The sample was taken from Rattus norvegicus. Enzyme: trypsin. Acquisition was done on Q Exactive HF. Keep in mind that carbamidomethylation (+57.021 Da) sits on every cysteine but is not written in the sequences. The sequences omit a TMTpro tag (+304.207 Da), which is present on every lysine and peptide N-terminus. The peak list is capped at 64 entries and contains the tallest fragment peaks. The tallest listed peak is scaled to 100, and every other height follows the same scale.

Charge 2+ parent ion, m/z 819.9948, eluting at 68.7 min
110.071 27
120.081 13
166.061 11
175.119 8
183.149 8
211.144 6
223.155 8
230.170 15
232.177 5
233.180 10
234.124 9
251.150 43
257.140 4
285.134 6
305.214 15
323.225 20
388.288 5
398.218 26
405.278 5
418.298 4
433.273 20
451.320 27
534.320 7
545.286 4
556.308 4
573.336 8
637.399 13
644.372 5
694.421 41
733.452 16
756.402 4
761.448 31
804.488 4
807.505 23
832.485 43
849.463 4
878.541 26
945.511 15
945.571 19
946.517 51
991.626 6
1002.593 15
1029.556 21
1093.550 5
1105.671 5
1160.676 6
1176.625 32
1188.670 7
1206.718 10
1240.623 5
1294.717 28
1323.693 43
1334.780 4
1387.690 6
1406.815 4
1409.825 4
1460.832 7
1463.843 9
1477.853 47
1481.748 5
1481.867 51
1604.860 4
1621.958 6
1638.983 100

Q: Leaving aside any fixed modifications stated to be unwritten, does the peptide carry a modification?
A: Negative.

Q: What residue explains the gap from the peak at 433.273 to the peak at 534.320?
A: The match is threonine (T): gap 101.047, residue mass 101.048.

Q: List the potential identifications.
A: QTNIALGWK, probability 0.99

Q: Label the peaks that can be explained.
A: whole tag = 305.214; a1 = 405.278; b1 = 433.273; y1 = 451.320; b2 = 534.320; y2 = 637.399; y3 = 694.421; a4 = 733.452; b4 = 761.448; a5 = 804.488; y4 = 807.505; b5 = 832.485; y5 = 878.541; b6 = 945.571; y6 = 991.626; b7 = 1002.593; y7 = 1105.671; a8 = 1160.676; b8 = 1188.670; y8 = 1206.718; p = 1638.983

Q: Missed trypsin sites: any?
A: There are none.

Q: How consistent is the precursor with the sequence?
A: Calculated m/z: 819.9948; error: 0.0 ppm.

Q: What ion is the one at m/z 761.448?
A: m/z 761.448 is identified as b4, representing the first 4 residues (QTNI), charge 1+.

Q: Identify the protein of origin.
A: tRNA methyltransferase 10 homolog C (Trmt10c, Q5U2R4), residues 181 to 189.